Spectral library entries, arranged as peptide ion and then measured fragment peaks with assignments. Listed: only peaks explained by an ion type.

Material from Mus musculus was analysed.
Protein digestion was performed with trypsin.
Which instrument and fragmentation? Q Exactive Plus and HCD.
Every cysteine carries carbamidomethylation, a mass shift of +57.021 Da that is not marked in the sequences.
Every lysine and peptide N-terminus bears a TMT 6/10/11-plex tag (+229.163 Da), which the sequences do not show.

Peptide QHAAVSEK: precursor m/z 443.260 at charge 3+
Mz = 110.071; intensity = 25; id = immonium H,
Mz = 143.081; intensity = 3; id = int. AA,
Mz = 230.169; intensity = 53; id = whole tag,
Mz = 248.147; intensity = 100; id = b2^2,
Mz = 283.665; intensity = 75; id = b3^2,
Mz = 319.184; intensity = 33; id = b4^2,
Mz = 330.232; intensity = 7; id = a1,
Mz = 358.228; intensity = 29; id = b1,
Mz = 376.275; intensity = 28; id = y1,
Mz = 467.291; intensity = 8; id = a2,
Mz = 487.306; intensity = 4; id = y2-18,
Mz = 495.286; intensity = 40; id = b2,
Mz = 505.316; intensity = 13; id = y2,
Mz = 566.323; intensity = 10; id = b3,
Mz = 592.349; intensity = 48; id = y3,
Mz = 637.359; intensity = 10; id = b4,
Mz = 691.417; intensity = 14; id = y4,
Mz = 762.454; intensity = 6; id = y5
Certainty: confident

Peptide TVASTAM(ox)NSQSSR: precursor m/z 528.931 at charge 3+
Mz = 158.092; intensity = 18; id = y1-17,
Mz = 175.118; intensity = 43; id = y1,
Mz = 230.169; intensity = 29; id = whole tag,
Mz = 262.150; intensity = 17; id = y2,
Mz = 331.217; intensity = 44; id = b1,
Mz = 349.182; intensity = 44; id = y3,
Mz = 402.289; intensity = 16; id = a2,
Mz = 430.285; intensity = 93; id = b2,
Mz = 460.212; intensity = 17; id = y4-17,
Mz = 477.240; intensity = 39; id = y4,
Mz = 501.321; intensity = 100; id = b3,
Mz = 564.271; intensity = 51; id = y5,
Mz = 570.343; intensity = 49; id = b4-18,
Mz = 588.353; intensity = 52; id = b4,
Mz = 661.286; intensity = 30; id = y6-17,
Mz = 661.407; intensity = 13; id = a5,
Mz = 671.390; intensity = 69; id = b5-18,
Mz = 678.313; intensity = 77; id = y6,
Mz = 689.400; intensity = 45; id = b5,
Mz = 742.426; intensity = 15; id = b6-18,
Mz = 760.437; intensity = 33; id = b6,
Mz = 761.348; intensity = 41; id = y7-64,
Mz = 825.346; intensity = 10; id = y7,
Mz = 832.386; intensity = 13; id = y8-64
Certainty: confident

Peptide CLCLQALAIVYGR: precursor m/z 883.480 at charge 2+
Mz = 136.075; intensity = 21; id = immonium Y,
Mz = 158.092; intensity = 19; id = y1-17,
Mz = 175.118; intensity = 57; id = y1,
Mz = 200.102; intensity = 17; id = int. QA,
Mz = 230.169; intensity = 100; id = whole tag,
Mz = 362.204; intensity = 46; id = a1,
Mz = 378.175; intensity = 20; id = y3-17,
Mz = 390.199; intensity = 91; id = b1,
Mz = 395.202; intensity = 18; id = y3,
Mz = 475.288; intensity = 17; id = a2,
Mz = 494.270; intensity = 19; id = y4,
Mz = 503.282; intensity = 26; id = b2,
Mz = 663.313; intensity = 47; id = b3,
Mz = 776.397; intensity = 23; id = b4,
Mz = 862.511; intensity = 16; id = y8,
Mz = 904.453; intensity = 33; id = b5,
Mz = 975.491; intensity = 49; id = b6,
Mz = 990.569; intensity = 18; id = y9,
Mz = 1088.574; intensity = 19; id = b7,
Mz = 1103.652; intensity = 18; id = y10,
Mz = 1159.612; intensity = 28; id = b8,
Mz = 1263.682; intensity = 25; id = y11,
Mz = 1376.766; intensity = 24; id = y12
Certainty: confident

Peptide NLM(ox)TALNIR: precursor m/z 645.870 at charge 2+
Mz = 158.092; intensity = 4; id = y1-17,
Mz = 175.118; intensity = 20; id = y1,
Mz = 230.169; intensity = 21; id = whole tag,
Mz = 271.175; intensity = 4; id = y2-17,
Mz = 316.217; intensity = 12; id = a1,
Mz = 344.211; intensity = 15; id = b1,
Mz = 385.216; intensity = 3; id = y3-17,
Mz = 429.300; intensity = 8; id = a2,
Mz = 457.295; intensity = 6; id = b2,
Mz = 540.333; intensity = 3; id = b3-64,
Mz = 586.364; intensity = 8; id = y5,
Mz = 613.871; intensity = 100; id = precursor-64^2,
Mz = 641.378; intensity = 5; id = b4-64,
Mz = 687.412; intensity = 3; id = y6,
Mz = 712.415; intensity = 7; id = b5-64,
Mz = 770.450; intensity = 5; id = y7-64,
Mz = 825.500; intensity = 4; id = b6-64,
Mz = 883.533; intensity = 3; id = y8-64,
Mz = 939.538; intensity = 5; id = b7-64
Certainty: confident

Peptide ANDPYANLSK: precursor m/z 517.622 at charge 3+
Mz = 136.075; intensity = 83; id = immonium Y,
Mz = 186.086; intensity = 7; id = int. AN,
Mz = 200.138; intensity = 10; id = int. NL-28,
Mz = 228.133; intensity = 4; id = int. NL,
Mz = 230.169; intensity = 38; id = whole tag,
Mz = 273.211; intensity = 3; id = a1,
Mz = 301.206; intensity = 4; id = b1,
Mz = 376.274; intensity = 32; id = y1,
Mz = 415.248; intensity = 15; id = b2,
Mz = 463.305; intensity = 81; id = y2,
Mz = 512.264; intensity = 3; id = b3-18,
Mz = 530.275; intensity = 100; id = b3,
Mz = 576.389; intensity = 14; id = y3,
Mz = 627.327; intensity = 43; id = b4,
Mz = 673.406; intensity = 8; id = y4-17,
Mz = 690.431; intensity = 14; id = y4,
Mz = 744.442; intensity = 6; id = y5-17,
Mz = 761.467; intensity = 5; id = y5,
Mz = 762.397; intensity = 10; id = a5,
Mz = 790.388; intensity = 19; id = b5,
Mz = 861.425; intensity = 7; id = b6,
Mz = 975.467; intensity = 8; id = b7
Certainty: confident

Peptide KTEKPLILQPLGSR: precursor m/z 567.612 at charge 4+
Mz = 158.091; intensity = 17; id = y1-17,
Mz = 175.118; intensity = 42; id = y1,
Mz = 183.148; intensity = 25; id = int. PL-28,
Mz = 211.143; intensity = 18; id = int. PL,
Mz = 230.169; intensity = 79; id = whole tag,
Mz = 319.170; intensity = 18; id = y3,
Mz = 432.255; intensity = 20; id = y4,
Mz = 462.307; intensity = 76; id = b6^3,
Mz = 500.002; intensity = 78; id = b7^3,
Mz = 529.306; intensity = 100; id = y5,
Mz = 537.696; intensity = 39; id = b8^3,
Mz = 563.358; intensity = 18; id = precursor-17^4,
Mz = 563.607; intensity = 22; id = precursor-17^4 iso1,
Mz = 580.382; intensity = 55; id = b9^3,
Mz = 587.890; intensity = 16; id = b4^2,
Mz = 692.957; intensity = 28; id = b6^2,
Mz = 749.498; intensity = 25; id = b7^2,
Mz = 770.446; intensity = 16; id = y7,
Mz = 806.040; intensity = 15; id = b8^2
Certainty: confident